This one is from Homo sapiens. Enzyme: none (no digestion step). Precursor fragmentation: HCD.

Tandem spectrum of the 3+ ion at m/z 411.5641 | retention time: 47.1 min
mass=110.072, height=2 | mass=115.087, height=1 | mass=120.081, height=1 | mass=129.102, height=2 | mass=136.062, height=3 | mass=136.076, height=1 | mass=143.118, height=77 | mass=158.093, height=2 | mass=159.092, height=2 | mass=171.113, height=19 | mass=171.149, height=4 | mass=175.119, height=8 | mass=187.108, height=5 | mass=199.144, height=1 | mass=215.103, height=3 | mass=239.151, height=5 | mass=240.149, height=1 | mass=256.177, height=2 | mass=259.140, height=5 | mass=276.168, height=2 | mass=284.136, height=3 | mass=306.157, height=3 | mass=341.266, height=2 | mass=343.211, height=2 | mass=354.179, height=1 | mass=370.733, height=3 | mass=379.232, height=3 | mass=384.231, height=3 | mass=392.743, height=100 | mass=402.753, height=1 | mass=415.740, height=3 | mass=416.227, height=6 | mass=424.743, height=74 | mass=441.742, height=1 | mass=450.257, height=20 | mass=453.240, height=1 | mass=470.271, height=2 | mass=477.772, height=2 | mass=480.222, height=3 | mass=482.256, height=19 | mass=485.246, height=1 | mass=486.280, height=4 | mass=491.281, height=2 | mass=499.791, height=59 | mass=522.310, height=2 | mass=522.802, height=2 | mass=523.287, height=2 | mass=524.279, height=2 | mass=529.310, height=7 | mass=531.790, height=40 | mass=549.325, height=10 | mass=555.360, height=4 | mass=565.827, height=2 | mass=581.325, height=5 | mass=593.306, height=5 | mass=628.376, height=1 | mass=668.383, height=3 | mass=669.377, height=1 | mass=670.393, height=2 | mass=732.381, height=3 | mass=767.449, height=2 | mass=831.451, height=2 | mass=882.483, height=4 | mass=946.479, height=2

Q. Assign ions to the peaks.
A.
| m/z | ion |
|---|---|
| 175.12 | y1+ |
| 276.17 | y2+ |
| 480.22 | y4+ |
| 593.31 | y5+ |
| 424.74 | y7++ |
| 482.26 | y8++ |
| 531.79 | y9++ |
| 581.33 | y10++ |
| 171.11 | b2+ |
| 158.09 | y1-NH3+ |
| 259.14 | y2-NH3+ |
| 529.31 | y5-CH4SO+ |
| 732.38 | y6-NH3+ |
| 831.45 | y7-NH3+ |
| 392.74 | y7-CH4SO++ |
| 415.74 | y7-H2O++ |
| 416.23 | y7-NH3++ |
| 946.48 | y8-NH3+ |
| 450.26 | y8-CH4SO++ |
| 499.79 | y9-CH4SO++ |
| 549.33 | y10-CH4SO++ |
| 143.12 | a2+ |
| 171.15 | internal-VV-CO |
| 187.11 | internal-VD-CO |
| 199.14 | internal-VV |
| 215.10 | internal-VD |
| 256.18 | internal-VR |
| 470.27 | internal-VDVR |

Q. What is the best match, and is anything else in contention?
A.
  AVVDVRIGM[Oxidation]TR - 99%

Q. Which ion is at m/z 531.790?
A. Peak m/z 531.790 -> y9++: the last 9 residues (VDVRIGMTR), charge 2+.